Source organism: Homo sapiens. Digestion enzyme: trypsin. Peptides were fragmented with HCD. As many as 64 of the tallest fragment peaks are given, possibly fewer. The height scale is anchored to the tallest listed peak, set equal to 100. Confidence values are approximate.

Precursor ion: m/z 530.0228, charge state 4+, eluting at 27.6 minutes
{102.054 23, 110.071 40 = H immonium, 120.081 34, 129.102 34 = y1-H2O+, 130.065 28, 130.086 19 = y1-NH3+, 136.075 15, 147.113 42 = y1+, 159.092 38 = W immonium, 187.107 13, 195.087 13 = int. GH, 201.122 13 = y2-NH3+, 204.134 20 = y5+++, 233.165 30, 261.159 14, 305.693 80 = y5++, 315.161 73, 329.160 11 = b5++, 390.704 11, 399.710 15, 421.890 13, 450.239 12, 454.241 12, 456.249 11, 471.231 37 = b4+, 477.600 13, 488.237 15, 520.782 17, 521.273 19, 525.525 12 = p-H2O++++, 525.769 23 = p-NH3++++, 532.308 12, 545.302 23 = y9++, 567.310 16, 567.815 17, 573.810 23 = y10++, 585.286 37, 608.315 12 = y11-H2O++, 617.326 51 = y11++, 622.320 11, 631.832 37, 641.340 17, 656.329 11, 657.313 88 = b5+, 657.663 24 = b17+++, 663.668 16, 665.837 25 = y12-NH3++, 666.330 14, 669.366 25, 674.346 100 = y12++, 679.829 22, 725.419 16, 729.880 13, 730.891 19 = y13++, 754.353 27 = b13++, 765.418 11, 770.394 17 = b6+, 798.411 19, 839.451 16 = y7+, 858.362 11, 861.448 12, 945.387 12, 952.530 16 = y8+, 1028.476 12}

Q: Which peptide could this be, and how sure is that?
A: DARQWLNSGHINDVRHAK
P(correct): 0.99

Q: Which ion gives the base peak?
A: m/z 674.346: y12++, the last 12 residues (NSGHINDVRHAK), charge 2+.

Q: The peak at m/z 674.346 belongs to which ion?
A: You are looking at y12++ at m/z 674.346, which corresponds to the last 12 residues (NSGHINDVRHAK), charge 2+.

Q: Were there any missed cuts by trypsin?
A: Number missed: 2, directly after R3 and R15.